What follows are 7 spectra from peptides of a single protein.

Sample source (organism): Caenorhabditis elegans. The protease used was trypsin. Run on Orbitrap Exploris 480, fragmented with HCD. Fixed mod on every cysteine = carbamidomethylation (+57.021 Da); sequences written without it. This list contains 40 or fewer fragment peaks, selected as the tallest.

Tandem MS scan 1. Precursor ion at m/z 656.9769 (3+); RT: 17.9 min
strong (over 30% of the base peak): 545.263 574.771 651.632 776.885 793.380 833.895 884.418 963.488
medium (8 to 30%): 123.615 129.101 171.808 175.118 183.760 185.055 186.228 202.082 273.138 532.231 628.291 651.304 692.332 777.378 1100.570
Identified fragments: 175.118 is y1, 545.263 is y5, 273.138 is y5^2+, 692.332 is y6, 793.380 is y7, 963.488 is y9, 833.895 is y15^2+, 884.418 is y16^2+, 202.082 is b2, 532.231 is b10^2+, 185.055 is b2-17, 651.304 is precursor-17^3+
First choice: SNTDGHKEHGITFPSGER [secure, 99%]

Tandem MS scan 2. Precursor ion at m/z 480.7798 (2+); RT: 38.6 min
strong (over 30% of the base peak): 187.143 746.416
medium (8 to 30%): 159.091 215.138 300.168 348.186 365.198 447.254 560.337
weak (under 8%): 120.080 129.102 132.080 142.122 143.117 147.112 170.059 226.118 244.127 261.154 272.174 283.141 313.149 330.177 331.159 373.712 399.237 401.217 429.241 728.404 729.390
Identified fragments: 147.112 is y1, 261.154 is y2, 348.186 is y3, 447.254 is y4, 560.337 is y5, 746.416 is y6, 373.712 is y6^2+, 215.138 is b2, 401.217 is b3, 129.102 is y1-18, 244.127 is y2-17, 330.177 is y3-18, 331.159 is y3-17, 429.241 is y4-18, 728.404 is y6-18, 729.390 is y6-17, 365.198 is y6-17^2+, 187.143 is a2, 272.174 is int IW-28, 300.168 is int IW, 399.237 is int WLV, 159.091 is imm W
First choice: TIWLVSNK [secure, 99%]

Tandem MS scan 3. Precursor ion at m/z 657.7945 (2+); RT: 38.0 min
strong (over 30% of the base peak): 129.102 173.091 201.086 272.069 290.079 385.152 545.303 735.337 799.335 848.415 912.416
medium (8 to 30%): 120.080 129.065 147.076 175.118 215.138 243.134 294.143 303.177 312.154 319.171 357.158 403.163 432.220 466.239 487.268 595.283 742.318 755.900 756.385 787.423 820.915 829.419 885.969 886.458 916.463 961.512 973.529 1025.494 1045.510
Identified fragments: 175.118 is y1, 319.171 is y3, 466.239 is y4, 595.283 is y5, 742.318 is y6, 799.335 is y7, 912.416 is y8, 1025.494 is y9, 290.079 is b2, 403.163 is b3, 735.337 is y7-64, 961.512 is y9-64, 272.069 is b2-18, 385.152 is b3-18, 120.080 is imm F
First choice: ECLLGM[+15.9949]EFSGR [secure, 99%]

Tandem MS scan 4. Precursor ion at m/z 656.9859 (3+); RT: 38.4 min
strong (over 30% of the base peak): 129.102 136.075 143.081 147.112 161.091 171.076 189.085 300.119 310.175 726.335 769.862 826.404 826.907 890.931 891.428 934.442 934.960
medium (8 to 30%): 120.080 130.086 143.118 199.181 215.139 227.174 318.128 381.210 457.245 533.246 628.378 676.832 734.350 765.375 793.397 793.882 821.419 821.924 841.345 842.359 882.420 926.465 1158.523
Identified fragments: 147.112 is y1, 310.175 is y2, 381.210 is y3, 726.335 is y6, 841.345 is y7, 676.832 is y11^2+, 734.350 is y12^2+, 769.862 is y13^2+, 826.404 is y14^2+, 890.931 is y15^2+, 934.442 is y16^2+, 189.085 is b2, 318.128 is b3, 129.102 is y1-18, 130.086 is y1-17, 882.420 is y15-17^2+, 171.076 is b2-18, 300.119 is b3-18, 161.091 is a2, 136.075 is imm Y, 826.907 is y14^2+ 13C, 891.428 is y15^2+ 13C
First choice: TSEIADRIELDTEDAYK [secure, 99%]

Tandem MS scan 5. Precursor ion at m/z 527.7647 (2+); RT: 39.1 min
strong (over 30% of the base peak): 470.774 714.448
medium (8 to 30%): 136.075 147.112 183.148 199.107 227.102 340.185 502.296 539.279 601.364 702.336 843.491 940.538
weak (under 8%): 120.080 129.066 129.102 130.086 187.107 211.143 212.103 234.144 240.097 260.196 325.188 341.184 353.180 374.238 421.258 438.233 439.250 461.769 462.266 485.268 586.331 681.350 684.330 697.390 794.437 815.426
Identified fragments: 147.112 is y1, 234.144 is y2, 438.233 is y4, 539.279 is y5, 702.336 is y6, 815.426 is y7, 240.097 is b2, 353.180 is b3, 129.102 is y1-18, 130.086 is y1-17, 684.330 is y6-18, 212.103 is a2, 325.188 is a3, 120.080 is imm F, 136.075 is imm Y
First choice: [-17.0265]-QQLYTGFSK [secure, 99%]

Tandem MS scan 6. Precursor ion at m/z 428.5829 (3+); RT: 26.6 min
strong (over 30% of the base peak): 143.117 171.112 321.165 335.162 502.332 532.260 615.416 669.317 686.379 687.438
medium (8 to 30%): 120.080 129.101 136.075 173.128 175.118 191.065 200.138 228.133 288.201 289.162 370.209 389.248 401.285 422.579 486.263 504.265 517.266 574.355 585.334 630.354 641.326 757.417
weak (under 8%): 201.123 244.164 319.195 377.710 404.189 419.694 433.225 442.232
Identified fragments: 175.118 is y1, 288.201 is y2, 401.285 is y3, 502.332 is y4, 615.416 is y5, 532.260 is b5, 669.317 is b6, 335.162 is b6^2+, 442.232 is b8^2+, 433.225 is b8-18^2+, 504.265 is a5, 641.326 is a6, 422.579 is precursor-18^3+, 120.080 is imm F
First choice: RNFGGHITLIR [secure, 99%]

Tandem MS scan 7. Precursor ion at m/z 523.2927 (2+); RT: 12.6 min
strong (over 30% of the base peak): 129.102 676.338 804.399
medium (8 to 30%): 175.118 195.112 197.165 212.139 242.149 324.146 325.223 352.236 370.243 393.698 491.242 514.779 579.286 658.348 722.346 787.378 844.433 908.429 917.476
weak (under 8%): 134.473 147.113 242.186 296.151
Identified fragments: 175.118 is y1, 579.286 is y5, 676.338 is y6, 804.399 is y7, 917.476 is y8, 242.186 is b2, 370.243 is b3, 787.378 is y7-17, 393.698 is y7-18^2+, 352.236 is b3-18, 514.779 is precursor-17^2+, 242.149 is int IQ
First choice: KIQPSGPYR [secure, 99%]

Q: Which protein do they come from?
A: Fatty acid synthase (fasn-1, P91871).